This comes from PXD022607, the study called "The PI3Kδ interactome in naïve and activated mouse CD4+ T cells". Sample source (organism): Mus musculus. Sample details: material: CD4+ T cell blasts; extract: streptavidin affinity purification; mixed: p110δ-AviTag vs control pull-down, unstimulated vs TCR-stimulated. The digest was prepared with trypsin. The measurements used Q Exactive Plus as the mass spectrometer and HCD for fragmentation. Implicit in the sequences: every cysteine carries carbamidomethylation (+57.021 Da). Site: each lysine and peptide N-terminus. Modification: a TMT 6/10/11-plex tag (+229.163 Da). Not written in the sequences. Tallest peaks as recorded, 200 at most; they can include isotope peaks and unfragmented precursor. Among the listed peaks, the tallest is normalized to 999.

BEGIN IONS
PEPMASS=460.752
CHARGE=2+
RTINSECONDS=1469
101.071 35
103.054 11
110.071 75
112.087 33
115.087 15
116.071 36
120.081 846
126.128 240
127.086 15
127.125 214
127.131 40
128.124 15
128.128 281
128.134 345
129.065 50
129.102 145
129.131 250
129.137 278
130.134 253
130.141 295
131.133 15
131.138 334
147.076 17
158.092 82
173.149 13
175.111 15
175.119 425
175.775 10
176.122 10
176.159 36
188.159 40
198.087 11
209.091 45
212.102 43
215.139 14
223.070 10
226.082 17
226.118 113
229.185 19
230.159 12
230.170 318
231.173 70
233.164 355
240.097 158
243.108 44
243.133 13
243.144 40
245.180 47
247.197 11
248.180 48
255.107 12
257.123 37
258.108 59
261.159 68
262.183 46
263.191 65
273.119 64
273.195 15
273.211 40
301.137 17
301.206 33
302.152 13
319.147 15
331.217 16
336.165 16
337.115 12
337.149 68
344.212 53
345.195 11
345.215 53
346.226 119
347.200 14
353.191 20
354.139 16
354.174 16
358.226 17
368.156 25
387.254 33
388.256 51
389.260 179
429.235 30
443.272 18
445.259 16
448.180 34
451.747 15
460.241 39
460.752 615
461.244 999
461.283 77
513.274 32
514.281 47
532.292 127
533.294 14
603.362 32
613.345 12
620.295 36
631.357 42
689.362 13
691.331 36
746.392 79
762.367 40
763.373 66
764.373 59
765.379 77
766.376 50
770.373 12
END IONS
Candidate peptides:
* AGSSVDR: 0.95
PTMs: only the fixed ones; Elemental formula: C34[13C]4H66N11[15N]O14; Monoisotopic mass: 919.4926 Da; Bonds covered: 6 of 6; Protein match: Lysine-specific demethylase 3B (Kdm3b, Q6ZPY7); Residues: 586-592; Organism: Mus musculus; Precursor neutral mass: 919.489 Da; Order not fixed by the main ion series: none
Peak identities:
- 175.119: y1 +R
- 620.295: y6
- 301.206: b1 +A
- 358.226: b2 +G
- 445.259: b3 +S
- 532.292: b4 +S
- 631.357: b5 +V
- 746.392: b6 +D
- 158.092: y1-NH3
- 273.119: y2-NH3
- 514.281: b4-H2O
- 613.345: b5-H2O
- 273.211: a1
- 603.362: a5
- 451.747: prec-H2O^2+
- 460.752: prec^2+
- 112.087: imm R-NH3
- 230.170: cleaved tag
- 126.128: tag reporter
- 127.125: tag reporter
- 127.131: tag reporter
- 128.124: tag reporter
- 128.128: tag reporter
- 128.134: tag reporter
- 129.131: tag reporter
- 129.137: tag reporter
- 130.134: tag reporter
- 130.141: tag reporter
- 131.133: tag reporter
- 131.138: tag reporter
- 176.122: y1 iso1
- 231.173: cleaved tag iso1
- 533.294: b4 iso1